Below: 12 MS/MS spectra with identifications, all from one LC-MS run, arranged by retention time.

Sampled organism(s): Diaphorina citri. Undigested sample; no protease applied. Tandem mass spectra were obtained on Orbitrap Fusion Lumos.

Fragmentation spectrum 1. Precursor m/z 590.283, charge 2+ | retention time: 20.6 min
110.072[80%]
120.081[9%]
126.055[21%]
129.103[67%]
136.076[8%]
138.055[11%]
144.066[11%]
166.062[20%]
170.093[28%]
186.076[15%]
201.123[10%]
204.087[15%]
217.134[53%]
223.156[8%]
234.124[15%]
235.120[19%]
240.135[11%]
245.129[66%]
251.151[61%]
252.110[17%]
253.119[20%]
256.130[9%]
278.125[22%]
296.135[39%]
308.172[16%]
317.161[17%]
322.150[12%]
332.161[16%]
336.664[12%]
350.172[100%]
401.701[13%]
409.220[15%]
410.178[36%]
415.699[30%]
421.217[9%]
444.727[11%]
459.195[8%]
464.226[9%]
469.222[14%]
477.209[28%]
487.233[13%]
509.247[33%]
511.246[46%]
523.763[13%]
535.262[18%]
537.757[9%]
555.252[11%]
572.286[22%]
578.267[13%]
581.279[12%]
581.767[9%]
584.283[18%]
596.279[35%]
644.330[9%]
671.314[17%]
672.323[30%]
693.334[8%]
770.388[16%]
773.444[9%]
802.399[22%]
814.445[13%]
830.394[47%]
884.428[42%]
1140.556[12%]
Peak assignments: 110.072: immonium H, 120.081: immonium F, 217.134: int(PF-CO), 235.120: int(PH), 245.129: int(PF), 252.110: int(HN), 253.119: y2, 278.125: b3-H2O, 296.135: b3, 322.150: int(SPH), 332.161: y3-H2O, 350.172: y3, 410.178: b4, 415.699: b8++, 421.217: int(VSPH), 464.226: b9++, 469.222: y4-H2O, 487.233: y4, 509.247: b5, 511.246: y9++, 537.757: b10++, 578.267: b6-H2O, 581.279: p-H2O++, 581.767: p-NH3++, 584.283: y5, 596.279: b6, 671.314: y6, 693.334: b7, 770.388: y7, 802.399: a8, 830.394: b8, 884.428: y8
Hits:
* SAHNVSPHPFS - 0.99
Observed mass: 1178.551 Da

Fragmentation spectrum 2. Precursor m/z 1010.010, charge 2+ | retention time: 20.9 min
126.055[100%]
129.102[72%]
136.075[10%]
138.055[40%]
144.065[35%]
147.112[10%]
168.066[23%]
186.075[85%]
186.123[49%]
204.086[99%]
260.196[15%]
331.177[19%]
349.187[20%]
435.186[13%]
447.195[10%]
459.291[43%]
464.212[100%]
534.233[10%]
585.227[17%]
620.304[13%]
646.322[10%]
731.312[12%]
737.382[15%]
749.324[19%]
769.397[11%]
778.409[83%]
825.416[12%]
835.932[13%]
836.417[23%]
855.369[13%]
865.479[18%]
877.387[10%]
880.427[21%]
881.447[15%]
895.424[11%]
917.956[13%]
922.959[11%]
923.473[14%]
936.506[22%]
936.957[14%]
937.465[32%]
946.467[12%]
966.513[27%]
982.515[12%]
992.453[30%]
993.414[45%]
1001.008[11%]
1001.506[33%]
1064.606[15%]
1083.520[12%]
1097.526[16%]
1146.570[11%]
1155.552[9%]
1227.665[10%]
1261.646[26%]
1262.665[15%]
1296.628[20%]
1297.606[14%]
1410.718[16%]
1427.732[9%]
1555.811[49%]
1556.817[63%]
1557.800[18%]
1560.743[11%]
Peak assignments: 129.102: y1-H2O, 136.075: immonium Y, 147.112: y1, 186.123: b2, 260.196: y2, 331.177: b3-H2O, 349.187: b3, 459.291: y4, 464.212: b4, 620.304: int(PSGSYK), 737.382: y6, 769.397: y14-H2O++, 778.409: y14++, 835.932: y15++, 865.479: y7, 880.427: b16++, 936.506: y8, 936.957: b17++, 1001.008: p-H2O++, 1001.506: p-NH3++, 1064.606: y9, 1083.520: b10, 1227.665: y10, 1555.811: y14, 1556.817: y14 iso1, 1560.743: b14
Hits:
* GKYDPSGSYKAKYDAQLK - 0.99
Observed mass: 2018.005 Da

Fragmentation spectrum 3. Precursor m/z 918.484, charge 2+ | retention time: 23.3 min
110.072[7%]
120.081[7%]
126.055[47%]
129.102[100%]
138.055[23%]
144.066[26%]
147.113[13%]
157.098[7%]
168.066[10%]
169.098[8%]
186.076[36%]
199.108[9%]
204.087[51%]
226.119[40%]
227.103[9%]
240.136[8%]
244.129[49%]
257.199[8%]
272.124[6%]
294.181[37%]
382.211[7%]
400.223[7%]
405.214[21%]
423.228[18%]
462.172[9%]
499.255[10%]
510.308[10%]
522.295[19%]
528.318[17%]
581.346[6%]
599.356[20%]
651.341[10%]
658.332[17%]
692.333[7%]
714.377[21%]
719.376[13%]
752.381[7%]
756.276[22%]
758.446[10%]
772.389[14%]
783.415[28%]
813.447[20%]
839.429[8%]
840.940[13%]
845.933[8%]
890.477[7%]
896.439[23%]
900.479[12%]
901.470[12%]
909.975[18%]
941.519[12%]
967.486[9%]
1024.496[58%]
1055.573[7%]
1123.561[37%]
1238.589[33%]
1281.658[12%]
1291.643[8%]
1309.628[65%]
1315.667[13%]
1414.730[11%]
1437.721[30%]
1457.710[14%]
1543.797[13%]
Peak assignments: 120.081: immonium F, 129.102: a2, 157.098: b2, 244.129: a3, 272.124: b3, 382.211: b4-H2O, 400.223: b4, 405.214: y3-NH3, 510.308: b5-H2O, 528.318: b5, 581.346: b6-H2O, 599.356: b6, 658.332: b14++, 714.377: b7, 772.389: b16++, 813.447: b8, 845.933: b17++, 909.975: p-NH3++, 941.519: b10, 1291.643: y13-NH3, 1315.667: b14, 1414.730: b15, 1543.797: b16
Hits:
* GVDKKADVGAGSTEVEFK-(-0.98) - 0.99
Observed mass: 1834.953 Da

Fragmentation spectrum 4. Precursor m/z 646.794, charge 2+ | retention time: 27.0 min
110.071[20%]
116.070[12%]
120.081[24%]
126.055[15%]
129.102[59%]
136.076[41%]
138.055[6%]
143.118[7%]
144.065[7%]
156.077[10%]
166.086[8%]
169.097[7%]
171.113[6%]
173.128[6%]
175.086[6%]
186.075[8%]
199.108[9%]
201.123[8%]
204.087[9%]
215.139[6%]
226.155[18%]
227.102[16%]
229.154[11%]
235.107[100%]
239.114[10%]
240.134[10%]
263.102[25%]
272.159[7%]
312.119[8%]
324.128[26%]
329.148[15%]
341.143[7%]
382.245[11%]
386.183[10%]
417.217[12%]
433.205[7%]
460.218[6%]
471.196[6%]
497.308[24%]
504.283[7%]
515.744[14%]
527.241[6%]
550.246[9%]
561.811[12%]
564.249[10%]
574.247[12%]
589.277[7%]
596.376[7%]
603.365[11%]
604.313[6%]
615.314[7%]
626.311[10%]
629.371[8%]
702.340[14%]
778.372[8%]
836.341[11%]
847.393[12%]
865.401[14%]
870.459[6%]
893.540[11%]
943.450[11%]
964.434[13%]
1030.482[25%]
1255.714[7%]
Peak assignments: 120.081: immonium F, 136.076: immonium Y, 166.086: y1, 235.107: a2, 263.102: b2, 329.148: y2, 515.744: y9++, 564.249: b10++, 589.277: y10++, 836.341: b8, 943.450: y8, 964.434: b9, 1030.482: y9
Hits:
* DFSGGDKEKYF - 0.95
Observed mass: 1291.573 Da

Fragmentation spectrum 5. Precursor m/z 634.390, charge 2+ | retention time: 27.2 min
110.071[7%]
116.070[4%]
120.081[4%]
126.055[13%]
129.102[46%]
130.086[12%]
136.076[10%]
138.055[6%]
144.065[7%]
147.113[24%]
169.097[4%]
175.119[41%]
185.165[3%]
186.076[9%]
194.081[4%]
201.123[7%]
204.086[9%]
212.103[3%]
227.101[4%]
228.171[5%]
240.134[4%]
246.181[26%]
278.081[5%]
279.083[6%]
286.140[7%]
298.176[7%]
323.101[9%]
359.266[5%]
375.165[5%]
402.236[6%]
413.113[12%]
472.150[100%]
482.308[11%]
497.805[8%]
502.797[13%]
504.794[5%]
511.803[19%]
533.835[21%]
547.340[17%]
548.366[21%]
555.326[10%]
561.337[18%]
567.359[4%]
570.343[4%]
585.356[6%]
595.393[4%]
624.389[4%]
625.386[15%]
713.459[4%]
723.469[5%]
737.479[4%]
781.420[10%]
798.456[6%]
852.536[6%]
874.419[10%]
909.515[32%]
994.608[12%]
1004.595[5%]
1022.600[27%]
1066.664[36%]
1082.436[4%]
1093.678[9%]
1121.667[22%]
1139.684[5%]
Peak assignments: 129.102: y1-H2O, 130.086: y1-NH3, 147.113: y1, 228.171: y2-H2O, 246.181: y2, 286.140: b3, 359.266: y3, 502.797: b9-H2O++, 511.803: b9++, 548.366: y9++, 555.326: b5, 561.337: b10++, 625.386: p-H2O++, 713.459: y6, 781.420: b7, 852.536: y7-NH3, 909.515: b8, 994.608: a9, 1004.595: b9-H2O, 1022.600: b9, 1093.678: a10, 1121.667: b10
Hits:
* GDLLRPEKIVK - 0.99
Observed mass: 1266.765 Da

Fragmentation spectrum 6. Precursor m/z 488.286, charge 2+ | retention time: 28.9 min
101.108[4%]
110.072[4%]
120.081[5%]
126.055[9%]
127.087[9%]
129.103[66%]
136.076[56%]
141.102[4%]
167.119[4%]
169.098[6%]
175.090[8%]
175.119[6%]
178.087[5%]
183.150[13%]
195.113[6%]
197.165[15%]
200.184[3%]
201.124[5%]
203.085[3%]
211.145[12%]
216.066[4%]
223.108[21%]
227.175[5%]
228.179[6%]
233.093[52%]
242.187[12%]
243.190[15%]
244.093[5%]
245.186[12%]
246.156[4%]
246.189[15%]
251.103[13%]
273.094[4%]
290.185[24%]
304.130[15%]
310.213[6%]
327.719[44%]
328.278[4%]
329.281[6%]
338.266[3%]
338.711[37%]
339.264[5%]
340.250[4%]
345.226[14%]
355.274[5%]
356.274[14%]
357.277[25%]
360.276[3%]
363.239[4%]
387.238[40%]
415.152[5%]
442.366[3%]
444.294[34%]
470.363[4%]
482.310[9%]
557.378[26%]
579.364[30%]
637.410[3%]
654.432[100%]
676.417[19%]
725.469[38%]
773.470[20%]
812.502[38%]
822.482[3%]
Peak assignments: 136.076: immonium Y, 141.102: int(AP-CO), 169.098: int(AP), 175.119: y1, 183.150: int(PL-CO), 211.145: int(PL), 223.108: a2, 233.093: b2-H2O, 246.156: y2, 251.103: b2, 304.130: b3-H2O, 310.213: int(PLV), 327.719: y6++, 345.226: y3, 363.239: y7++, 444.294: y4, 557.378: y5, 637.410: y6-NH3, 654.432: y6, 725.469: y7, 812.502: y8
Hits:
* YSAPLVVAR - 0.99
Observed mass: 974.557 Da

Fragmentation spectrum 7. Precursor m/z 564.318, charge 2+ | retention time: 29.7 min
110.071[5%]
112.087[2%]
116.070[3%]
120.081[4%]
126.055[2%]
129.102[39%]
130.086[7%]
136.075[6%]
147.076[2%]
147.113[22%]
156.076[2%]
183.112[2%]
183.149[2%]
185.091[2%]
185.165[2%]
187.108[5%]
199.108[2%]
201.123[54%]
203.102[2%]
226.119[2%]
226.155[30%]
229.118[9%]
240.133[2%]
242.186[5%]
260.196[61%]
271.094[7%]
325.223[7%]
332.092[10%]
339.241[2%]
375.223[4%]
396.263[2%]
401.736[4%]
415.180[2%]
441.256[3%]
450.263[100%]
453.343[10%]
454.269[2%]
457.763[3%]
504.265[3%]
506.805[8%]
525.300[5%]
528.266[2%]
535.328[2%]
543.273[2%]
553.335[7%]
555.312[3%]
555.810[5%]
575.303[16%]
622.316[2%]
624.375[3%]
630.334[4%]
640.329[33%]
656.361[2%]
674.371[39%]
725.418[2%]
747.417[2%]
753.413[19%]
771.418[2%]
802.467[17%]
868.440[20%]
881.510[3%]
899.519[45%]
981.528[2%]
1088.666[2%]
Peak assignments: 129.102: y1-H2O, 130.086: y1-NH3, 147.113: y1, 201.123: a2, 226.155: int(PK), 229.118: b2, 242.186: y2-H2O, 260.196: y2, 325.223: int(PKV), 339.241: int(LPK), 375.223: y3, 396.263: int(PKVA), 401.736: y7++, 415.180: int(VAED), 441.256: y8-H2O++, 450.263: y8++, 454.269: b4, 504.265: y4, 506.805: y9++, 525.300: int(PKVAE), 535.328: b5-H2O, 553.335: b5, 555.312: p-H2O++, 555.810: p-NH3++, 575.303: y5, 624.375: b6, 640.329: int(PKVAED), 656.361: y6-H2O, 674.371: y6, 725.418: a7, 753.413: b7, 802.467: y7, 868.440: b8, 881.510: y8-H2O, 899.519: y8, 981.528: b9
Hits:
* DLPKVAEDLK - 0.99
Observed mass: 1126.621 Da

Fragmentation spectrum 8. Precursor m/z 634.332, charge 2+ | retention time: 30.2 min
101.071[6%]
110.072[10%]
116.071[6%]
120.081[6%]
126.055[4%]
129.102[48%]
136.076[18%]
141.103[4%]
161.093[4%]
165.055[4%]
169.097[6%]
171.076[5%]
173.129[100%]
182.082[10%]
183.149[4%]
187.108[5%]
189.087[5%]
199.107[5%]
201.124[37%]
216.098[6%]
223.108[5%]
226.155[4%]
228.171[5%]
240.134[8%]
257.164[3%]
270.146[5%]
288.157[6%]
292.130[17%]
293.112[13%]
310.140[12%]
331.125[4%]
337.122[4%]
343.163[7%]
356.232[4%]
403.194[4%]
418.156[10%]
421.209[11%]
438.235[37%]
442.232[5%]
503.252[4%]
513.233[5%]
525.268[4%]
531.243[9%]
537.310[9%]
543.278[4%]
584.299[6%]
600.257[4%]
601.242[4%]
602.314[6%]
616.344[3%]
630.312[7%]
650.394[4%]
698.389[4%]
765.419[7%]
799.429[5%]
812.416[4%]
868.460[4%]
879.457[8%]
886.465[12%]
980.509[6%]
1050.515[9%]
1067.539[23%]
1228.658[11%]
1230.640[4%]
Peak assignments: 101.071: immonium Q, 136.076: immonium Y, 161.093: int(ST-CO), 171.076: int(ST-H2O), 173.129: a2, 182.082: y1, 189.087: int(ST), 201.124: b2, 216.098: int(TN), 228.171: int(VK), 257.164: int(KQ), 270.146: b3-H2O, 288.157: b3, 292.130: y2-H2O, 293.112: y2-NH3, 310.140: y2, 331.125: int(TND), 343.163: int(NDL), 356.232: int(VKQ), 418.156: int(STND), 421.209: y3-NH3, 438.235: y3, 442.232: int(NDLV), 503.252: b5, 525.268: y9-H2O++, 537.310: y4, 600.257: b6-H2O, 601.242: b6-NH3, 650.394: y5, 765.419: y6, 812.416: b8-H2O, 879.457: y7, 980.509: y8, 1050.515: y9-NH3, 1067.539: y9
Hits:
* SLSTNDLVKQY - 0.99
Observed mass: 1266.649 Da

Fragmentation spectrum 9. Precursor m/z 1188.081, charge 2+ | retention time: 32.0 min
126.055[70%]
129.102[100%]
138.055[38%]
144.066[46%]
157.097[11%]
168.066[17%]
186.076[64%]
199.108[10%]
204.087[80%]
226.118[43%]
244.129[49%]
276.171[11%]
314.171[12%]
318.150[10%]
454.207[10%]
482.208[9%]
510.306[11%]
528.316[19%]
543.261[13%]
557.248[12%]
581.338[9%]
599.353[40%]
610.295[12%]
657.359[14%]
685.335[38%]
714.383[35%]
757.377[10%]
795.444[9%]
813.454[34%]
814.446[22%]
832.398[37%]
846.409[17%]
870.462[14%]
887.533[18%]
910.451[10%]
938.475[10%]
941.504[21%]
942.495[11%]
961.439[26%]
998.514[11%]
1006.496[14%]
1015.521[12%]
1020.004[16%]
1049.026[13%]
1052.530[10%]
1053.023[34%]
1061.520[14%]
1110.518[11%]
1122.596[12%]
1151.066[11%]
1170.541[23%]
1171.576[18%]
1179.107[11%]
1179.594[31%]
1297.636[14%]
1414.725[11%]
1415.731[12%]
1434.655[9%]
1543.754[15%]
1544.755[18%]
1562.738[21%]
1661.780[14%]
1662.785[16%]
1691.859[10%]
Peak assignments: 129.102: a2, 157.097: b2, 244.129: a3, 276.171: int(FK), 510.306: b5-H2O, 528.316: b5, 581.338: b6-H2O, 599.353: b6, 685.335: y7, 714.383: b7, 795.444: b8-H2O, 813.454: b8, 832.398: y8, 870.462: b9, 938.475: b19++, 941.504: b10, 961.439: y9, 998.514: b11, 1020.004: b20++, 1052.530: y21++, 1151.066: y23-NH3++, 1297.636: b14-H2O, 1414.725: b15, 1415.731: b15 iso1, 1434.655: y14, 1543.754: b16, 1544.755: b16 iso1, 1562.738: y16, 1661.780: y17, 1662.785: y17 iso1
Hits:
* GVDKKADVGAGSTEVEFKGYGGFG - 0.99
Observed mass: 2374.147 Da

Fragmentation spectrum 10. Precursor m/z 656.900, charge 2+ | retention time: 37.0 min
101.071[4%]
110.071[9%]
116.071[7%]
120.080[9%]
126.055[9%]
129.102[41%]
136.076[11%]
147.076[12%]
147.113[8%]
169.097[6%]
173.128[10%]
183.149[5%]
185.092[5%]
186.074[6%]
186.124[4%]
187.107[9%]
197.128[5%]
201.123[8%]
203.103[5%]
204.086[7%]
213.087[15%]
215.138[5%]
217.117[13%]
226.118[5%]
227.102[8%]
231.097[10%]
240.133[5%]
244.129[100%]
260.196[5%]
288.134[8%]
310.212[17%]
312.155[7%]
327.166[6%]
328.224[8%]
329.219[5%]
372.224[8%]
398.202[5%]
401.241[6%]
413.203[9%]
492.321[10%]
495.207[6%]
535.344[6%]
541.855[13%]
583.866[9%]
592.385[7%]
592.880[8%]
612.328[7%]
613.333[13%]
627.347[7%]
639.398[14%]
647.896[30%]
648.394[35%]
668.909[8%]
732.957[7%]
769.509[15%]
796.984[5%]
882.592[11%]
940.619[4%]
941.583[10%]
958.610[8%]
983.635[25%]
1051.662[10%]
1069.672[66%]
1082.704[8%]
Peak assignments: 101.071: immonium Q, 147.076: y1, 173.128: int(TV-CO), 197.128: int(TI-H2O), 201.123: int(TV), 203.103: a2, 213.087: b2-H2O, 215.138: int(TI), 226.118: y2-H2O, 227.102: y2-NH3, 231.097: b2, 244.129: y2, 310.212: int(TIL-H2O), 312.155: b3-H2O, 328.224: int(TIL), 372.224: y3, 413.203: b4-H2O, 492.321: y8++, 535.344: b9++, 541.855: y9++, 583.866: b10++, 592.385: y10++, 639.398: y5-NH3, 647.896: p-H2O++, 648.394: p-H2O++ iso1, 769.509: y6, 882.592: y7, 941.583: b8, 983.635: y8, 1051.662: b9-H2O, 1069.672: b9, 1082.704: y9
Hits:
* ETVTILRKKPQ - 0.99
Observed mass: 1311.785 Da

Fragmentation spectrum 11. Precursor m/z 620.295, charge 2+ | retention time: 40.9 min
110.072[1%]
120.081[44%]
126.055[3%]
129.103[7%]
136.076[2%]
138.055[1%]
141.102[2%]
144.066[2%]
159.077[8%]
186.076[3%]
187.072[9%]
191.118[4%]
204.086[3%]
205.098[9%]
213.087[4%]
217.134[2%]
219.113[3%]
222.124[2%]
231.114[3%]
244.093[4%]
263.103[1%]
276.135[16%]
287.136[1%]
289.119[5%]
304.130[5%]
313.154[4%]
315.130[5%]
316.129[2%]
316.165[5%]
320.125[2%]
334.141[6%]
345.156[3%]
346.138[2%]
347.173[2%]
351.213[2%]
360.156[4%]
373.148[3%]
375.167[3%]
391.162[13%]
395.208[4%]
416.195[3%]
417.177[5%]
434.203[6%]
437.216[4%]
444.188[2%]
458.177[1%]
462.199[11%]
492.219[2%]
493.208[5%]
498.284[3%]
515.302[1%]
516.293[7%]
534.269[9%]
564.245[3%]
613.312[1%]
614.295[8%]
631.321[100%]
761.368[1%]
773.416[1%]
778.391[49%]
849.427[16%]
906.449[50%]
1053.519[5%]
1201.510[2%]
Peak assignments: 120.081: immonium F, 159.077: a2, 187.072: b2, 191.118: int(AF-CO), 205.098: int(FG), 219.113: int(AF), 263.103: y2-H2O, 276.135: int(AFG), 316.129: b3-H2O, 316.165: y5++, 334.141: b3, 347.173: int(AFGA), 351.213: int(PPR), 373.148: b4-H2O, 391.162: b4, 434.203: a5, 437.216: y3, 444.188: b5-H2O, 462.199: b5, 498.284: int(FPPR), 534.269: y4, 613.312: y5-H2O, 614.295: y5-NH3, 631.321: y5, 761.368: y6-NH3, 778.391: y6, 849.427: y7, 906.449: y8, 1053.519: y9
Hits:
* DAFGAFPPRFD - 0.99
Observed mass: 1238.575 Da

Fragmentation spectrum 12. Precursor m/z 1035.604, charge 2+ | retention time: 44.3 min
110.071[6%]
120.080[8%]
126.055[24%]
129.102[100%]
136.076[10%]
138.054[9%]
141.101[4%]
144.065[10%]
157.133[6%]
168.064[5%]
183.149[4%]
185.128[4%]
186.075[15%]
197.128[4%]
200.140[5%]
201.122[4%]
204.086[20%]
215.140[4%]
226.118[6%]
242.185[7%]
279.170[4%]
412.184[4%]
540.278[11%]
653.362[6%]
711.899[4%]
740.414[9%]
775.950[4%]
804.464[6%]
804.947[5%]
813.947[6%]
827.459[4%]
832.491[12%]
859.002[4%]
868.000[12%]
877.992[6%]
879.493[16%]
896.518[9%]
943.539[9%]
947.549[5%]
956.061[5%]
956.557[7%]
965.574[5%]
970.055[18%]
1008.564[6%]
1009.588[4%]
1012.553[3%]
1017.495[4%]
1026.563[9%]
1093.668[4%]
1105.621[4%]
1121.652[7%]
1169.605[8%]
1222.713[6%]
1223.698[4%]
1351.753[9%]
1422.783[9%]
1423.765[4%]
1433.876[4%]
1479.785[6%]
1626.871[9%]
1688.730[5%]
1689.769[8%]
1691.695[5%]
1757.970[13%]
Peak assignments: 120.080: immonium F, 157.133: a2, 185.128: b2, 279.170: y2, 412.184: int(PGGAE), 540.278: int(PGGAEK), 832.491: b16++, 859.002: b17-H2O++, 868.000: b17++, 879.493: y17++, 896.518: b18++, 943.539: y18++, 965.574: b10, 970.055: b19++, 1093.668: b11, 1105.621: y10, 1433.876: b14, 1757.970: y17
Hits:
* ALKPGGAEKIKQVLTEAGFL - 0.90
Observed mass: 2069.193 Da